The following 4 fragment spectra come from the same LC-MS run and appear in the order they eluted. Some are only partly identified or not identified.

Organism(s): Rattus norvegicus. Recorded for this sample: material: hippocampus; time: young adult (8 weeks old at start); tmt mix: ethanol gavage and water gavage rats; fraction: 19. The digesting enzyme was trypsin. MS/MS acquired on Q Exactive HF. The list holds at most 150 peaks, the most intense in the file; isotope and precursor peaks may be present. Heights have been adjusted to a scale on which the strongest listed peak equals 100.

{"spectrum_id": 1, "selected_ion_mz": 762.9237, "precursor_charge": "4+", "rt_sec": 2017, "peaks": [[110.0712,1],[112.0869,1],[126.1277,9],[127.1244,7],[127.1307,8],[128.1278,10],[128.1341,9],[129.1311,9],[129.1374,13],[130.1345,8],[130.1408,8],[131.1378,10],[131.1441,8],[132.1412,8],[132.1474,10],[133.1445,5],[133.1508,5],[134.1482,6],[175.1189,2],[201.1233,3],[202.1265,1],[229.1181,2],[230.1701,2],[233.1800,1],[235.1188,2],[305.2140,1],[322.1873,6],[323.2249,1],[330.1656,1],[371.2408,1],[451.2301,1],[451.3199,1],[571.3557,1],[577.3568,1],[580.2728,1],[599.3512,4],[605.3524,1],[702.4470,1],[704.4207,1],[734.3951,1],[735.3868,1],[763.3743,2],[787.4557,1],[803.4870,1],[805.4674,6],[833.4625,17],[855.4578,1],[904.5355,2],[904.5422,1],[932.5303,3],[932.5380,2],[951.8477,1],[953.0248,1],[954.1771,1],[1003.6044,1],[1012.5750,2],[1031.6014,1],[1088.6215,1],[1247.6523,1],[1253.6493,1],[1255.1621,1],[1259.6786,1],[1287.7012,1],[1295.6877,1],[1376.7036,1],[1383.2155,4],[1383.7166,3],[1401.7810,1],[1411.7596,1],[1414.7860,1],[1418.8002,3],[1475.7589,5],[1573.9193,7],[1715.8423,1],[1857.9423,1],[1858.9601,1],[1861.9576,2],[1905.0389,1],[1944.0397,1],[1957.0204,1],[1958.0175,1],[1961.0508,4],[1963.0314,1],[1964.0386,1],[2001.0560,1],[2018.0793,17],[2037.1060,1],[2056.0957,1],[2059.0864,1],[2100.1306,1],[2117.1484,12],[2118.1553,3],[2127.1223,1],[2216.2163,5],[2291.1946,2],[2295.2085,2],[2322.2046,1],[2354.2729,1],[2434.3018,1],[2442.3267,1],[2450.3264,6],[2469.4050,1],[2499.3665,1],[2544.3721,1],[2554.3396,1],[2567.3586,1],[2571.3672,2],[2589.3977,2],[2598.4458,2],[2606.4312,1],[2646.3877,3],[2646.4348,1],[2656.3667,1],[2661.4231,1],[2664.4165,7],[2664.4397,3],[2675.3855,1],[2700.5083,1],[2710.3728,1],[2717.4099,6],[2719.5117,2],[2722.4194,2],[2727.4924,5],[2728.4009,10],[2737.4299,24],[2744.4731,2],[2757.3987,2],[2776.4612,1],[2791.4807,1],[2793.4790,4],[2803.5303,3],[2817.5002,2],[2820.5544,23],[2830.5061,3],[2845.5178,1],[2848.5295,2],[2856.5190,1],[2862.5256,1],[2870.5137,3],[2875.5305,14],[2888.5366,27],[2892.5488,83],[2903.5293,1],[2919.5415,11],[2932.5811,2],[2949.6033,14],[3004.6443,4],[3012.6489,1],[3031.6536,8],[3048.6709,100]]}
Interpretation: VETLRPHVVGGGGTDK(+304.21)EK(+304.21)EEFR
Est. probability: 99%
Fragment ions:
110.0712 immonium H
112.0869 immonium R-NH3
126.1277 reporter
127.1244 reporter
127.1307 reporter
128.1278 reporter
128.1341 reporter
129.1311 reporter
129.1374 reporter
130.1345 reporter
130.1408 reporter
131.1378 reporter
131.1441 reporter
132.1412 reporter
132.1474 reporter
133.1445 reporter
133.1508 reporter
134.1482 reporter
175.1189 y1
201.1233 a2
202.1265 a2 isotope
229.1181 b2
305.2140 tag ion
322.1873 y2
330.1656 b3
371.2408 internal TLR
451.2301 y3
571.3557 a5
580.2728 y4
599.3512 b5
787.4557 y7 2+
805.4674 a7
833.4625 b7
904.5355 a8
932.5303 b8
1003.6044 a9
1012.5750 y5
1031.6014 b9
1088.6215 b10
1259.6786 b13
1401.7810 y20-H2O 2+
1475.7589 b15
1573.9193 y7
1944.0397 y12-NH3
1961.0508 y12
2001.0560 y13-NH3
2018.0793 y13
2037.1060 b17
2100.1306 y14-NH3
2117.1484 y14
2118.1553 y14 isotope
2216.2163 y15
2450.3264 y17
2469.4050 b18
2589.3977 y18-NH3
2598.4458 b19
2606.4312 y18
2719.5117 y19
2727.4924 b20
2803.5303 y20-NH3
2820.5544 y20
2932.5811 y21-NH3
2949.6033 y21
3048.6709 p

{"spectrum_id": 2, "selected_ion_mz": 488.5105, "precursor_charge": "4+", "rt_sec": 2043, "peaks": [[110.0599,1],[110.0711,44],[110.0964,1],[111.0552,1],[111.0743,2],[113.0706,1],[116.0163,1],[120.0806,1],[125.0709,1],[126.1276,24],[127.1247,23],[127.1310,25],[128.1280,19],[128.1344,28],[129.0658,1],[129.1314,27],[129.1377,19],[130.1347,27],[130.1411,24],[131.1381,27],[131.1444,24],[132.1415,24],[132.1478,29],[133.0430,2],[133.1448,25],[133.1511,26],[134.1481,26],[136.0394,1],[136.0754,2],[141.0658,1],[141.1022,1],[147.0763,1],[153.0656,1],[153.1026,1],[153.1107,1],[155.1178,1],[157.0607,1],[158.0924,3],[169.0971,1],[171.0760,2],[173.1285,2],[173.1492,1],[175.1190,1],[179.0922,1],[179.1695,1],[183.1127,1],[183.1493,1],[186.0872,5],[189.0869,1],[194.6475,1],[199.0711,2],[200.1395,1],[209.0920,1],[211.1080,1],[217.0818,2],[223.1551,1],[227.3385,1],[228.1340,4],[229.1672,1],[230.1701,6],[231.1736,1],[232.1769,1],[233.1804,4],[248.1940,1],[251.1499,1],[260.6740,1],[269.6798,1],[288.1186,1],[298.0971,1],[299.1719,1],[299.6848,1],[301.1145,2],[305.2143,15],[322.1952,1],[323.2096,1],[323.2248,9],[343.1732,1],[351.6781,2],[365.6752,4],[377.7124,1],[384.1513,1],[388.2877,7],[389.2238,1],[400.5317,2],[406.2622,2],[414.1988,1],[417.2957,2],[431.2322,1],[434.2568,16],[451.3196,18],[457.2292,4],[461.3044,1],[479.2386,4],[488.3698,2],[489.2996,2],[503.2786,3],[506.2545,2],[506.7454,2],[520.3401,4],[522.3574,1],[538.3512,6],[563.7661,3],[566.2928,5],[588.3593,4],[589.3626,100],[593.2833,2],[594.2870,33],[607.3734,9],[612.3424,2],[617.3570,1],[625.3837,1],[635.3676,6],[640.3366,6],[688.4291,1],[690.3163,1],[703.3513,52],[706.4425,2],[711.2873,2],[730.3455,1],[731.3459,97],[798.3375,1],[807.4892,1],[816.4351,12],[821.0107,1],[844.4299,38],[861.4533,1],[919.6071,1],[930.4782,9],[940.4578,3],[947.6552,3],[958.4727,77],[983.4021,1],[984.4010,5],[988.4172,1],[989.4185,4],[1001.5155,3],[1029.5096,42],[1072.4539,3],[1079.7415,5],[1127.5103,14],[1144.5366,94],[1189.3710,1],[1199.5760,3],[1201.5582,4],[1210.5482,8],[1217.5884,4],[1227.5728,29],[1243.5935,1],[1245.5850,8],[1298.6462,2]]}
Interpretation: (+304.21)-EC(+57.02)HLNADTVS(-18.01)SK(+304.21)
Est. probability: 75%
Alternative assignments: (+304.21)-EC(+57.02)HLNADT(-18.01)VSSK(+304.21) - 5%; other - 20%
Fragment ions, taking the likeliest candidate:
110.0711 immonium H
111.0743 immonium H isotope
126.1276 reporter
127.1247 reporter
127.1310 reporter
128.1280 reporter
128.1344 reporter
129.0658 internal S(-18.01)S-CO
129.1314 reporter
129.1377 reporter
130.1347 reporter
130.1411 reporter
131.1381 reporter
131.1444 reporter
132.1415 reporter
132.1478 reporter
133.0430 immonium C(cam)
133.1448 reporter
133.1511 reporter
134.1481 reporter
141.1022 internal VS(-18.01)-CO
157.0607 internal S(-18.01)S
158.0924 internal NA-CO
169.0971 internal VS(-18.01)
186.0872 internal NA
189.0869 internal DT-CO
199.0711 internal DT-H2O
200.1395 internal LN-CO
217.0818 internal DT
223.1551 internal HL-CO
228.1340 internal LN
251.1499 internal HL
260.6740 y2-H2O 2+
269.6798 y2 2+
288.1186 internal ADT
298.0971 internal C(+57.02)H
299.1719 internal LNA
301.1145 internal NAD
305.2143 tag ion
406.2622 a1
414.1988 internal LNAD
434.2568 b1
451.3196 y1
506.2545 b6-H2O 2+
506.7454 b6-NH3 2+
520.3401 y2-H2O
538.3512 y2
563.7661 b7-H2O 2+
566.2928 a2
589.3626 y3-H2O
594.2870 b2
607.3734 y3
688.4291 y4-H2O
703.3513 a3
706.4425 y4
731.3459 b3
807.4892 y5
816.4351 a4
844.4299 b4
930.4782 a5
940.4578 b5-H2O
958.4727 b5
1001.5155 a6
1029.5096 b6
1127.5103 b7-NH3
1144.5366 b7
1217.5884 a8
1227.5728 b8-H2O
1245.5850 b8

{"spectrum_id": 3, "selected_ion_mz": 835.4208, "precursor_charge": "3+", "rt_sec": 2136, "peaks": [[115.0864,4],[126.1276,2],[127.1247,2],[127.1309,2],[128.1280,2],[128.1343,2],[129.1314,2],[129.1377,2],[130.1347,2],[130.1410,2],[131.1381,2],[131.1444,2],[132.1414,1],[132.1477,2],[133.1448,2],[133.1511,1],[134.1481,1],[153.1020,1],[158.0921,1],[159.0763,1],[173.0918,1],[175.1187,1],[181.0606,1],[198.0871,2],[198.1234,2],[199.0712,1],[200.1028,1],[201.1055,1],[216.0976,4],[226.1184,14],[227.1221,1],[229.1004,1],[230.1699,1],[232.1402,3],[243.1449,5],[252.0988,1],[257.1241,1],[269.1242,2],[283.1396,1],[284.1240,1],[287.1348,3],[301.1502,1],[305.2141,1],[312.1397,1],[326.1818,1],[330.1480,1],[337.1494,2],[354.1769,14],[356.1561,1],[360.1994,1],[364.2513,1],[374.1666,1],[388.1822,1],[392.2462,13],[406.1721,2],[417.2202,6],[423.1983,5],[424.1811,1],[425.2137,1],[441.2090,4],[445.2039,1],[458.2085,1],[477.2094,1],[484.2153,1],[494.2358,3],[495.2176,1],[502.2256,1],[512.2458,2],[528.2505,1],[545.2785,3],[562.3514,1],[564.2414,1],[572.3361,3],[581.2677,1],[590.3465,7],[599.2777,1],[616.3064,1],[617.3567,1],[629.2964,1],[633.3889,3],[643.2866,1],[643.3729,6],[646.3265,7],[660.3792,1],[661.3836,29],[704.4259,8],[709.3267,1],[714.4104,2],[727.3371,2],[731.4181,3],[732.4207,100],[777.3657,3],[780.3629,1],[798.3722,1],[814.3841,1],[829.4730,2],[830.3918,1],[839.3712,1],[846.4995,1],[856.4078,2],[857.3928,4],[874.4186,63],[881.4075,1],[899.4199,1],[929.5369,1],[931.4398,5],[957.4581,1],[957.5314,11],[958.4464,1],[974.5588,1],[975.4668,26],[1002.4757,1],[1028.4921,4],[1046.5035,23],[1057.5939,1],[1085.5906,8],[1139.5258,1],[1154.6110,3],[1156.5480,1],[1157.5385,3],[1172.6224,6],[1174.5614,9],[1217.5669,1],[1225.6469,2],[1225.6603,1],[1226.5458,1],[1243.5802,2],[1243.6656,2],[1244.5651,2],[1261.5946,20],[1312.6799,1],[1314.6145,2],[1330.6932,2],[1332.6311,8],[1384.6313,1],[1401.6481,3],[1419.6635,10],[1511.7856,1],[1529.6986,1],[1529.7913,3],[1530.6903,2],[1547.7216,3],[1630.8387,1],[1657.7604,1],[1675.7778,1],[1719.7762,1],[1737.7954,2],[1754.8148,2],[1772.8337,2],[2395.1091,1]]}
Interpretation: (+304.21)-SPTAAPQQSASQATPMTQGQGR
Est. probability: 99%
Fragment ions:
126.1276 reporter
127.1247 reporter
127.1309 reporter
128.1280 reporter
128.1343 reporter
129.1314 reporter
129.1377 reporter
130.1347 reporter
130.1410 reporter
131.1381 reporter
131.1444 reporter
132.1414 reporter
132.1477 reporter
133.1448 reporter
133.1511 reporter
134.1481 reporter
158.0921 y1-NH3
159.0763 internal SA
173.0918 internal TA
175.1187 y1
198.0871 internal QS-H2O
198.1234 internal PQ-CO
200.1028 internal QA
201.1055 internal PM-CO
216.0976 internal QS
226.1184 internal PQ
227.1221 internal PQ isotope
229.1004 internal PM
232.1402 y2
257.1241 internal QQ
269.1242 internal QSA-H2O
283.1396 internal QAT-H2O
287.1348 internal QSA
301.1502 internal QAT
305.2141 tag ion
312.1397 internal TPM-H2O
330.1480 internal TPM
354.1769 internal PQQ
360.1994 y3
364.2513 a1
374.1666 internal QSAS
388.1822 internal SQAT
392.2462 b1
417.2202 y4
425.2137 internal APQQ
441.2090 internal PQQS
458.2085 internal PMTQ
512.2458 internal PQQSA
528.2505 y5-NH3
545.2785 y5
562.3514 a3
572.3361 b3-H2O
590.3465 b3
599.2777 internal PQQSAS
629.2964 y6-NH3
633.3889 a4
643.2866 internal PMTQGQ
643.3729 b4-H2O
646.3265 y6
661.3836 b4
704.4259 a5
714.4104 b5-H2O
732.4207 b5
777.3657 y7
829.4730 b6
856.4078 y8-H2O
857.3928 y8-NH3
874.4186 y8
929.5369 a7
957.4581 y9-H2O
957.5314 b7
958.4464 y9-NH3
975.4668 y9
1028.4921 y10-H2O
1046.5035 y10
1057.5939 a8
1085.5906 b8
1154.6110 b9-H2O
1156.5480 y11-H2O
1157.5385 y11-NH3
1172.6224 b9
1174.5614 y11
1225.6469 b10-H2O
1243.5802 y12-H2O
1243.6656 b10
1244.5651 y12-NH3
1261.5946 y12
1312.6799 b11-H2O
1314.6145 y13-H2O
1330.6932 b11
1332.6311 y13
1401.6481 y14-H2O
1419.6635 y14
1511.7856 b13-H2O
1529.6986 y15-H2O
1529.7913 b13
1530.6903 y15-NH3
1547.7216 y15
1630.8387 b14
1657.7604 y16-H2O
1675.7778 y16
1754.8148 y17-H2O
1772.8337 y17

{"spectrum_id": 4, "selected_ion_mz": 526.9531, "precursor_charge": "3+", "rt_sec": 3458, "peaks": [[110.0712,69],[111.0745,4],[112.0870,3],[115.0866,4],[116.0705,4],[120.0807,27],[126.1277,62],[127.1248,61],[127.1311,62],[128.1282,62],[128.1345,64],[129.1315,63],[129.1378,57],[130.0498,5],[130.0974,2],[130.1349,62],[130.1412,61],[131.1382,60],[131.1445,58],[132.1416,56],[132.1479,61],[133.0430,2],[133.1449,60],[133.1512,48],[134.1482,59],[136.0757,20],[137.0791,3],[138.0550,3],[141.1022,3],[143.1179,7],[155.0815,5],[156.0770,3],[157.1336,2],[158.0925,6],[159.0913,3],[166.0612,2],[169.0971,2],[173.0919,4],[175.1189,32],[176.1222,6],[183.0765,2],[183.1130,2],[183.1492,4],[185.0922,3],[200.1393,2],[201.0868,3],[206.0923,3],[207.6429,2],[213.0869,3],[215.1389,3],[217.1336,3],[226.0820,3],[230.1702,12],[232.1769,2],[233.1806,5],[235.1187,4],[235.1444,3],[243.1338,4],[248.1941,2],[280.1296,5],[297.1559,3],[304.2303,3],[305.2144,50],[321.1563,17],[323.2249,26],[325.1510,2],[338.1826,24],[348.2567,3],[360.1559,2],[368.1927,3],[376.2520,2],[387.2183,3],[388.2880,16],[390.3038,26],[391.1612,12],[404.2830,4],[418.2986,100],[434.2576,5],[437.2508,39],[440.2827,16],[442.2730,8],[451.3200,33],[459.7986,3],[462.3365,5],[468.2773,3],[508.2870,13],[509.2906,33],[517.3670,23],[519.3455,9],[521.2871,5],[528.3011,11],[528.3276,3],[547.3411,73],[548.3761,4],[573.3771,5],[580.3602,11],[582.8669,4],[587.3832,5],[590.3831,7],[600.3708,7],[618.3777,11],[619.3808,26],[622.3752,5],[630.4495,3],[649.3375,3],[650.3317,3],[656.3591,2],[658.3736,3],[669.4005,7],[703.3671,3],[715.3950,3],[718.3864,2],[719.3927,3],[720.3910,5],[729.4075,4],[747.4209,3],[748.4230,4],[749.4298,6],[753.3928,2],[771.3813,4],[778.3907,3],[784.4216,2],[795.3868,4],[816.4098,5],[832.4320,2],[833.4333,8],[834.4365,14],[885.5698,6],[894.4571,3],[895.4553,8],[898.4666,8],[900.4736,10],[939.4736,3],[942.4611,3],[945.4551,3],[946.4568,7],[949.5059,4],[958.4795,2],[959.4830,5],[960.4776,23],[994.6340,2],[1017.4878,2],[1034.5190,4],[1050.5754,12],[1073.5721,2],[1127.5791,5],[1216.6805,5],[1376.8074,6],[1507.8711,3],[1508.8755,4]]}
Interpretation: (+304.21)-LEAENN(-17.03)LAVYR
Est. probability: 35%
Alternative assignments: (+304.21)-LEAEN(-17.03)NLAVYR - 35%; other - 30%
Fragment ions, taking the likeliest candidate:
112.0870 immonium R-NH3
126.1277 reporter
127.1248 reporter
127.1311 reporter
128.1282 reporter
128.1345 reporter
129.1315 reporter
129.1378 reporter
130.1349 reporter
130.1412 reporter
131.1382 reporter
131.1445 reporter
132.1416 reporter
132.1479 reporter
133.1449 reporter
133.1512 reporter
134.1482 reporter
136.0757 immonium Y
137.0791 immonium Y isotope
158.0925 y1-NH3
175.1189 y1
176.1222 y1 isotope
305.2144 tag ion
321.1563 y2-NH3
325.1510 internal NN(-17.03)L
338.1826 y2
390.3038 a1
418.2986 b1
437.2508 y3
508.2870 y4
519.3455 a2
547.3411 b2
590.3831 a3
600.3708 b3-H2O
618.3777 b3
718.3864 y6
729.4075 b4-H2O
747.4209 b4
832.4320 y7
958.4795 b6